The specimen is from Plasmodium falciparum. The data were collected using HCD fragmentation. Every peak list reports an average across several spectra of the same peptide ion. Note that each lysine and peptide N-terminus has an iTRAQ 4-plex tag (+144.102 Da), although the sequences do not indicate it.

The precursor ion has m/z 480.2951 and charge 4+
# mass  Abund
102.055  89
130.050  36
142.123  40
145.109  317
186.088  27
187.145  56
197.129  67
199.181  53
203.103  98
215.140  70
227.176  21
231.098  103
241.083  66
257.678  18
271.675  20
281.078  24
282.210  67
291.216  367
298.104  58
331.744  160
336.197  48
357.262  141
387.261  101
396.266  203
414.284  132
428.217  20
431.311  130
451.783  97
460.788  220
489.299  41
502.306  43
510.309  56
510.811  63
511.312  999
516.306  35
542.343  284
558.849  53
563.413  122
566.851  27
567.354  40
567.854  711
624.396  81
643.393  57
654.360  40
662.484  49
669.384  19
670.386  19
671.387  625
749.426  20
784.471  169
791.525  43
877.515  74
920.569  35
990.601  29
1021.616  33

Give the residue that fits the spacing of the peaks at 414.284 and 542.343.
The residue matching the gap of 128.059 is glutamine (Q), residue mass 128.059.

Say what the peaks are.
102.055 = immonium E; 145.109 = cleaved tag; 186.088 = int. GQ; 187.145 = int. IT-CO; 197.129 = int. IT-H2O; 199.181 = int. II-CO; 203.103 = int. TE-CO; 215.140 = int. IT; 227.176 = int. II; 231.098 = int. TE; 282.210 = y2(2+); 291.216 = y1; 331.744 = y3(2+); 357.262 = b2; 387.261 = y4-H2O(2+); 396.266 = y4(2+); 414.284 = b3; 428.217 = int. IGQE; 451.783 = y5-H2O(2+); 460.788 = y5(2+); 511.312 = y6(2+); 542.343 = b4; 558.849 = y7-H2O(2+); 563.413 = y2; 567.854 = y7(2+); 624.396 = y8(2+); 643.393 = a5; 654.360 = b5-NH3; 662.484 = y3; 671.387 = b5; 784.471 = b6; 791.525 = y4; 920.569 = y5; 1021.616 = y6

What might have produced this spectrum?
VIGQEIITEEVKK (firm, 99%)

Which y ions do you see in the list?
y1, y2, y3, y4, y5, y6, y7 and y8.

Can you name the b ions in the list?
b2, b3, b4, b5 and b6.

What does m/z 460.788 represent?
The ion y5(2+) accounts for m/z 460.788: the last 5 residues (EEVKK), charge 2+.